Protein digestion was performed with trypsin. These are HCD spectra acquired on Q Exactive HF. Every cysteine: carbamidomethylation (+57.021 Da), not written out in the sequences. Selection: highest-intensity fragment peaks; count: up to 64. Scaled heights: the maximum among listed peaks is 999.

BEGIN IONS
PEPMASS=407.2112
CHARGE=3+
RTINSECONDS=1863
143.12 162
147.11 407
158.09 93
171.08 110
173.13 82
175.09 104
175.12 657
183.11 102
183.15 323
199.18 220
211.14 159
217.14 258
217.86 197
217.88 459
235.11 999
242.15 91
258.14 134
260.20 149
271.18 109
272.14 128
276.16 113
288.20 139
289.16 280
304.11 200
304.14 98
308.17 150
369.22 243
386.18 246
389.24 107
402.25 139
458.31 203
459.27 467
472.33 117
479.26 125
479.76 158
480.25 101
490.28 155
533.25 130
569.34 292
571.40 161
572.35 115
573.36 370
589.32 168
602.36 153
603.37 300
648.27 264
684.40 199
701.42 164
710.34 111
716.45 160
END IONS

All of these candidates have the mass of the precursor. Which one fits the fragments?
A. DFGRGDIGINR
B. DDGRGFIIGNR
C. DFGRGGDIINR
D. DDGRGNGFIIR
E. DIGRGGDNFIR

Which one? A, DFGRGDIGINR. The number of matched b and y ions is 8 for A, 5 for B, 5 for C, 2 for D and 2 for E.

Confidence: confident
Peak annotations:
y1-17: 158.09
y1: 175.12
a2: 235.11
y2-17: 272.14
y2: 289.16
int GRGD: 386.18
y3: 402.25
y4: 459.27
y9^2: 479.26
b5: 533.25
y5: 572.35
b6: 648.27